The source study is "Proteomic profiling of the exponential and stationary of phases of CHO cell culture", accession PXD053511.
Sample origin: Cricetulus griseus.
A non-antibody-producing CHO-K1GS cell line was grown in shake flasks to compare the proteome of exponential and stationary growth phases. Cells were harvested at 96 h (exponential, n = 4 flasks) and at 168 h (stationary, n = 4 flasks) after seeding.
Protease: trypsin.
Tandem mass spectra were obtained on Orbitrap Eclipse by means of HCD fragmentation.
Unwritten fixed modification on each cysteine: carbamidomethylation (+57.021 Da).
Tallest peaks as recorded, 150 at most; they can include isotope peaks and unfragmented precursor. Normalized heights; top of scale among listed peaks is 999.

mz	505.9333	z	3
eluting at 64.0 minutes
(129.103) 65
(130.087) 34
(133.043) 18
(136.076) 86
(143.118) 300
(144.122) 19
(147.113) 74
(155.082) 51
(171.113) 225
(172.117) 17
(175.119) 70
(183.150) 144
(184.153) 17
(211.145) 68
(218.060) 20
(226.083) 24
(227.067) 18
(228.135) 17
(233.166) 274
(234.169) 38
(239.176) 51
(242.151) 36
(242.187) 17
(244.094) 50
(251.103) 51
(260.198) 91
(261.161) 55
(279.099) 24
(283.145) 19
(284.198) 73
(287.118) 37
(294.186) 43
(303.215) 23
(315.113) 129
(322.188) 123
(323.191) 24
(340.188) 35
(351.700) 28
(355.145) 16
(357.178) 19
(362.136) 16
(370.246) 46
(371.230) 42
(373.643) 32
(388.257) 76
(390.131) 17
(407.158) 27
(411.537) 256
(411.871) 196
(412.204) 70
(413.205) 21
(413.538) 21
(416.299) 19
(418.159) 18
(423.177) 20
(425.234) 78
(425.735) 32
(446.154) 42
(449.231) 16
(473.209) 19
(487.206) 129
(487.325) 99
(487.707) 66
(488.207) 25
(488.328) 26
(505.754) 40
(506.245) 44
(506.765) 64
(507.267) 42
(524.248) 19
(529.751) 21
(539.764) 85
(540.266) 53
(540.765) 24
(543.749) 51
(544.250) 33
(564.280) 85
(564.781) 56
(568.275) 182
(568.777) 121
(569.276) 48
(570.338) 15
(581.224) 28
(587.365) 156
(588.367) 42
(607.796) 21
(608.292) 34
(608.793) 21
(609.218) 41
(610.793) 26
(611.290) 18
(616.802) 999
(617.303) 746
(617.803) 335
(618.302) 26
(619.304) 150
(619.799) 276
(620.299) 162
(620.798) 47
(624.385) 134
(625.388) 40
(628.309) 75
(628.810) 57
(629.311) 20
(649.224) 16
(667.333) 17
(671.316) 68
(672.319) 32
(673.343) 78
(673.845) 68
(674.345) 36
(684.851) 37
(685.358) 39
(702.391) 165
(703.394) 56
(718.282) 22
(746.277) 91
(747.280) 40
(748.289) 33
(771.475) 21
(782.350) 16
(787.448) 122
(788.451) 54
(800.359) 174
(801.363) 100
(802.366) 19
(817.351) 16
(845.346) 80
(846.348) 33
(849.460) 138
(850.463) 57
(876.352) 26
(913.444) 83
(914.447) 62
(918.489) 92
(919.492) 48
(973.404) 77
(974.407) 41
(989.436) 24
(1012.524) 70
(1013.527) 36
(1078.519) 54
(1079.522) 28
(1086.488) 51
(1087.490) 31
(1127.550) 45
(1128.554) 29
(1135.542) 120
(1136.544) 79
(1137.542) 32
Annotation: 147.113 (y1); 260.198 (y2); 388.257 (y3); 487.325 (y4); 624.385 (y5); 787.448 (y6); 918.489 (y7); 1078.519 (y8); 539.764 (y8++); 1135.542 (y9); 568.275 (y9++); 616.802 (y10++); 411.537 (y10+++); 673.343 (y11++); 449.231 (y11+++); 171.113 (b2); 284.198 (b3); 129.103 (y1-H2O); 130.087 (y1-NH3); 242.187 (y2-H2O); 370.246 (y3-H2O); 371.230 (y3-NH3); 608.292 (y10-NH3++); 619.799 (b11-H2O++); 143.118 (a2); 155.082 (PG internal); 183.150 (LP-CO internal); 211.145 (LP internal); 218.060 (GC internal); 228.135 (VQ internal); 242.151 (QL internal); 315.113 (PGC internal); 446.154 (PGCM internal); 609.218 (PGCMY internal); 746.277 (PGCMYH internal); 133.043 (immonium C(cam)); 136.076 (immonium Y); 144.122 (a2 isotope); 172.117 (b2 isotope); 184.153 (LP-CO internal isotope); 411.871 (y10+++ isotope); 412.204 (y10+++ 2nd isotope); 488.328 (y4 isotope); 540.266 (y8++ isotope); 540.765 (y8++ 2nd isotope); 568.777 (y9++ isotope); 569.276 (y9++ 2nd isotope); 608.793 (y10-NH3++ isotope); 617.303 (y10++ isotope); 617.803 (y10++ 2nd isotope); 618.302 (y10++ 3rd isotope); 620.299 (b11-H2O++ isotope); 620.798 (b11-H2O++ 2nd isotope); 625.388 (y5 isotope); 673.845 (y11++ isotope); 674.345 (y11++ 2nd isotope); 747.280 (PGCMYH internal isotope); 748.289 (PGCMYH internal 2nd isotope); 788.451 (y6 isotope); 919.492 (y7 isotope); 1079.522 (y8 isotope); 1136.544 (y9 isotope); 1137.542 (y9 2nd isotope)
ID: GLLPGCMYHVQLK, probability 99%
Mods: only the fixed ones | Chemical formula: C68H110N18O17S2 | Monoisotopic mass: 1514.7738 Da | Mass error: +2.8 ppm | Explained intensity: 61% | Bond coverage: 11 of 12 | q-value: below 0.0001 | Order taken from the database: G1-L2
Further peaks fit a co-eluting peptide: FLQDYFDGNLKR/3 at m/z 505.93, with 175.119 (y1); 261.161 (b2); 303.215 (y2); 416.299 (y3); 587.365 (y5); 702.391 (y6); 849.460 (y7); 1012.524 (y8); 1127.550 (y9)